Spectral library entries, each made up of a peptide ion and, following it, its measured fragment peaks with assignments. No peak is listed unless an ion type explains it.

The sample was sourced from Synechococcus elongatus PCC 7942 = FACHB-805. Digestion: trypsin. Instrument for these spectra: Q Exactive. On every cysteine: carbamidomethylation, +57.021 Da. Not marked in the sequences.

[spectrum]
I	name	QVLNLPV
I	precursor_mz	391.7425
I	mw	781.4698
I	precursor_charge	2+
101.071 <7> a1
200.139 <29> a2
210.124 <13> b2-18
211.108 <6> b2-17
215.139 <100> y2
228.134 <50> b2
323.207 <9> b3-18
324.192 <10> b3-17
327.202 <5> internal-VLN
341.218 <16> b3
437.250 <21> b4-18
438.233 <5> b4-17
455.261 <12> b4
550.334 <9> b5-18
551.316 <12> b5-17
568.346 <5> b5
How sure: 0.99

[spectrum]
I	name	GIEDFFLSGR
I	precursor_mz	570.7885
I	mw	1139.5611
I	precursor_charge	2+
102.055 <9> Imm-E
112.087 <2> Imm-R-17
120.081 <47> Imm-F
143.118 <100> a2
158.092 <4> y1-17
171.113 <24> b2
175.119 <11> y1
201.123 <3> internal-LS
215.113 <3> y2-17
217.082 <2> internal-ED-28
227.066 <5> internal-ED-18
232.140 <7> y2
235.108 <2> internal-DF-28
245.077 <8> internal-ED
263.102 <4> internal-DF
267.148 <4> internal-FF-28
295.144 <4> internal-FF
300.155 <2> b3
302.146 <6> y3-17
319.172 <18> y3
358.161 <2> internal-IED
374.134 <3> internal-EDF-18
392.144 <4> internal-EDF
410.171 <4> internal-DFF
415.230 <2> y4-17
432.256 <22> y4
579.324 <24> y5
726.393 <25> y6
841.419 <17> y7
952.450 <6> y8-18
970.461 <22> y8
How sure: 0.99

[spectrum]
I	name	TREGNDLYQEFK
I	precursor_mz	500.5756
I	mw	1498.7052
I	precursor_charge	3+
101.071 <12> Imm-Q
112.087 <3> Imm-R-17
120.081 <22> Imm-F
129.102 <25> y1-18
130.086 <12> y1-17
136.076 <82> Imm-Y
147.113 <19> y1
240.098 <9> internal-QE-18
241.129 <14> b2-17
258.108 <7> internal-QE
258.156 <6> b2
276.170 <3> y2-18
292.129 <19> internal-YQ
294.181 <26> y2
328.634 <7> b6-17^2
337.149 <7> b6^2
405.176 <4> internal-QEF
405.213 <16> y3-18
421.172 <13> internal-YQE
423.224 <9> y3
444.219 <4> b4
533.271 <7> y4-18
534.254 <16> y4-17
551.283 <10> y4
558.262 <14> b5
656.263 <12> b6-17
673.289 <100> b6
714.345 <32> y5
786.372 <10> b7
How sure: 0.99

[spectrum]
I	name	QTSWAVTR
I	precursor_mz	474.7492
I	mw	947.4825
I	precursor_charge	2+
101.071 <18> a1
112.087 <7> Imm-R-17
143.118 <6> internal-AV-28
158.092 <12> y1-17
159.092 <73> Imm-W
171.113 <7> internal-AV
173.128 <6> internal-VT-28
175.119 <48> y1
201.123 <6> internal-VT
202.119 <8> a2
212.103 <27> b2-18
213.087 <11> b2-17
230.113 <7> b2
246.124 <19> internal-SW-28
256.108 <4> internal-SW-18
258.124 <5> internal-WA
259.140 <25> y2-17
274.118 <19> internal-SW
276.167 <30> y2
299.134 <6> b3-18
308.166 <5> y5-17^2
345.155 <11> internal-SWA
358.208 <6> y3-17
375.235 <37> y3
446.272 <100> y4
465.743 <18> prec-18^2
486.198 <6> b4-17
556.250 <5> b5-18
632.351 <33> y5
701.370 <4> y6-18
719.383 <66> y6
820.430 <16> y7
How sure: 0.99

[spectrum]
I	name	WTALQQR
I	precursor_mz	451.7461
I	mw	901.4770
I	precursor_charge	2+
101.071 <14> Imm-Q
155.081 <3> internal-TA-18
158.092 <6> y1-17
159.092 <100> Imm-W
173.092 <3> internal-TA
175.119 <22> y1
242.149 <4> internal-LQ
260.139 <6> a2
270.123 <8> b2-18
286.151 <12> y2-17
288.134 <3> b2
303.177 <9> y2
341.160 <3> b3-18
414.208 <7> y3-17
431.236 <15> y3
527.293 <4> y4-17
544.320 <21> y4
615.357 <51> y5
716.404 <42> y6
How sure: 0.99